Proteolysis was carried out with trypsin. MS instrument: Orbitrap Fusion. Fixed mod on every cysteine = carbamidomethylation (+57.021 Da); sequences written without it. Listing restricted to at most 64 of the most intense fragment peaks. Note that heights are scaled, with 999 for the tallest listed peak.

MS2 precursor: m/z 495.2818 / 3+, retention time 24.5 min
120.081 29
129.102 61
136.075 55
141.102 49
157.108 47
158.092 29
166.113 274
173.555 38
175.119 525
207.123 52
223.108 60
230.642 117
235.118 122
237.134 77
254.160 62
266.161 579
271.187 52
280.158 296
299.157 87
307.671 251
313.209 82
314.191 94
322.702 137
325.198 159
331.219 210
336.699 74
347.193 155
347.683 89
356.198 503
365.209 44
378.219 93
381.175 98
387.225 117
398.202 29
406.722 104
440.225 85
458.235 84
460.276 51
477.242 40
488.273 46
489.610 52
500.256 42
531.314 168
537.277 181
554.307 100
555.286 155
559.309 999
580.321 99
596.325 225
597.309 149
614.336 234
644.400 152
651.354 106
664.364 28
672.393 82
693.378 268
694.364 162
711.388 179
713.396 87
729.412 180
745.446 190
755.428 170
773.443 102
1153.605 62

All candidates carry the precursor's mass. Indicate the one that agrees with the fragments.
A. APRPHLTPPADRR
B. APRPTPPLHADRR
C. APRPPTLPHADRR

APRPHLTPPADRR, option A. Matched b and y ion counts: 17 for A, 6 for B and 6 for C.

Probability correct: 0.99
Marked peaks: 141.102 a2, 157.108 y1-18, 158.092 y1-17, 166.113 y2^2, 175.119 y1, 207.123 int. PH-28, 235.118 int. PH, 254.160 int. PR, 280.158 b5^2, 299.157 y5-17^2, 307.671 y5^2, 313.209 y2-18, 314.191 y2-17, 325.198 b3, 331.219 y2, 336.699 b6^2, 347.193 y6-18^2, 347.683 y6-17^2, 356.198 y6^2, 378.219 b7-18^2, 381.175 int. PPAD, 387.225 b7^2, 406.722 y7^2, 440.225 int. PADR, 488.273 int. PRPH, 500.256 y4-17, 531.314 a5, 537.277 int. PPADR, 559.309 b5, 580.321 y10^2, 596.325 y5-18, 597.309 y5-17, 614.336 y5, 644.400 a6, 672.393 b6, 693.378 y6-18, 694.364 y6-17, 711.388 y6, 745.446 a7, 755.428 b7-18, 773.443 b7, 1153.605 b11